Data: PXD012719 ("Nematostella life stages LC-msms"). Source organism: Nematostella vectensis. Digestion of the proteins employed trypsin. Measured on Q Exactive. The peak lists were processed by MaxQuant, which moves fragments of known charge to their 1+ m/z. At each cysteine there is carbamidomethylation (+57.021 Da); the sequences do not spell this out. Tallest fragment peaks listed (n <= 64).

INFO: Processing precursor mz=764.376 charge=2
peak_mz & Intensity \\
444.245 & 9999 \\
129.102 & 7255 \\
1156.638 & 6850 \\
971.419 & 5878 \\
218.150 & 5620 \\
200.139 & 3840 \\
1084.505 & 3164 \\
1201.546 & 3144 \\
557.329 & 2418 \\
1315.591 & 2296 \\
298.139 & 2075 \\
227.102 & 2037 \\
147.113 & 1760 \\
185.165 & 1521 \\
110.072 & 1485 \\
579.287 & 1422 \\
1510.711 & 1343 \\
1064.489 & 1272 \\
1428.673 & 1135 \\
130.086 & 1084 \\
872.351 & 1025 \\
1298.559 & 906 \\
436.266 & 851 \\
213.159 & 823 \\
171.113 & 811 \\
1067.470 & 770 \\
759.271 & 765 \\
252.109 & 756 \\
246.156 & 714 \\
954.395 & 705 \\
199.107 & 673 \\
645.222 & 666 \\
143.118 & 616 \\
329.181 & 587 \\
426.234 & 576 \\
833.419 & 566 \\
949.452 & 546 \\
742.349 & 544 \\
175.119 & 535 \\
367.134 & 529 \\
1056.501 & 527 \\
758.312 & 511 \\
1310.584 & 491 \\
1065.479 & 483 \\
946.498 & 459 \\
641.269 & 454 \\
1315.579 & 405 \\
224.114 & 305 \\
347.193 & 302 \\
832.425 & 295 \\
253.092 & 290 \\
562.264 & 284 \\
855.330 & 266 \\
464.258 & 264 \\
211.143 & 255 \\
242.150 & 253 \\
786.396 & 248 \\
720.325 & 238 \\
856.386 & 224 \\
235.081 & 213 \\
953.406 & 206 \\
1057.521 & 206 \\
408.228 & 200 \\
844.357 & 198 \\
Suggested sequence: VLNHDYNDIPEAK (prob. 99%)
Mods: none | Calculated mass: 1526.7365 Da | Intensity explained: 78% | Backbone bonds with an ion: 12 of 12 | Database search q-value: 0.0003 | Taxon: Nematostella vectensis | Order taken from the database: none
What each peak is:
- 110.072: immonium H
- 129.102: y1-H2O
- 130.086: y1-NH3
- 147.113: y1
- 185.165: a2
- 199.107: int. PE-CO
- 200.139: y2-H2O
- 211.143: int. IP
- 213.159: b2
- 218.150: y2
- 224.114: int. NH-CO
- 227.102: int. PE
- 252.109: int. NH
- 253.092: int. HD
- 298.139: int. PEA
- 329.181: y3-H2O
- 347.193: y3
- 367.134: int. NHD
- 426.234: y4-H2O
- 436.266: a4
- 444.245: y4
- 464.258: b4
- 557.329: y5
- 562.264: b5-NH3
- 579.287: b5
- 742.349: b6
- 786.396: y7
- 856.386: b7
- 949.452: y8
- 953.406: b8-H2O
- 954.395: b8-NH3
- 971.419: b8
- 1064.489: y9
- 1067.470: b9-NH3
- 1084.505: b9
- 1201.546: y10
- 1298.559: y11-NH3
- 1315.591: y11
- 1428.673: y12